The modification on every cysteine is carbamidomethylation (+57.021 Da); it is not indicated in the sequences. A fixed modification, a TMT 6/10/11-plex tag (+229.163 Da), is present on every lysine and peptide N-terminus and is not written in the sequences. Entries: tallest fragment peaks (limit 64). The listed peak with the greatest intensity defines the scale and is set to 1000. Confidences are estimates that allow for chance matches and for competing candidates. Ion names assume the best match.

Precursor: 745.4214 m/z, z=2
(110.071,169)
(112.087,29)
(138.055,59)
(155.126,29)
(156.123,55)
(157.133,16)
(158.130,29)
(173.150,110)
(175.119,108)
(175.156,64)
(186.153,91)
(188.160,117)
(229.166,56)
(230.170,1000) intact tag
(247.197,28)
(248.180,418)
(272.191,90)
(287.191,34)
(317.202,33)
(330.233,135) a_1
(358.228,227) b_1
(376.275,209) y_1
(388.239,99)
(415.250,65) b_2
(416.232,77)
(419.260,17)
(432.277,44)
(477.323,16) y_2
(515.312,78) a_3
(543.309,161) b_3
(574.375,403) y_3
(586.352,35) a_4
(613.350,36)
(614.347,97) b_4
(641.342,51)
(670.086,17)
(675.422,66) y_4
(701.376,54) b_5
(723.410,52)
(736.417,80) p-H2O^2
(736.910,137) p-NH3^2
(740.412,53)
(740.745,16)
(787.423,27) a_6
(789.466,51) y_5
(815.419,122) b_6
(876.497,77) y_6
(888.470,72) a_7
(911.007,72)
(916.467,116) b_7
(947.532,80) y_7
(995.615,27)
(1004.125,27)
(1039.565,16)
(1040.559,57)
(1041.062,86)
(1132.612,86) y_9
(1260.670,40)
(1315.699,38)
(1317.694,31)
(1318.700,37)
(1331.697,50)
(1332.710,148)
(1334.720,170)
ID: QGQASNTPTK, 0.99
Mods: only the fixed ones | Theoretical neutral mass: 1488.8302 Da | Cleavages seen: 9 of 9 | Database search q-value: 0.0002 | Protein match: Deoxyribonuclease 1 like 4, tandem duplicate 2 (LOC109194281, A0A669F422) | Neutral mass: 1488.828 Da | Order not fixed by the main ion series: none

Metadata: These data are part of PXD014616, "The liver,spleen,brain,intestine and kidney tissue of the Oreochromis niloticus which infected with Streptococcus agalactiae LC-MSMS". Taxonomy: Oreochromis niloticus niloticus. Nile tilapia were infected with a virulent Streptococcus agalactiae strain (HN016) or its attenuated passage-derived strain (YM001), alongside uninfected controls, to study how the pathogen causes acute meningitis. Host tissues were analysed by TMT-labelled quantitative proteomics with high-pH peptide fractionation. Experimental condition: fraction: 10. The peptides result from digestion with trypsin. Fragmentation: HCD; instrument: Q Exactive.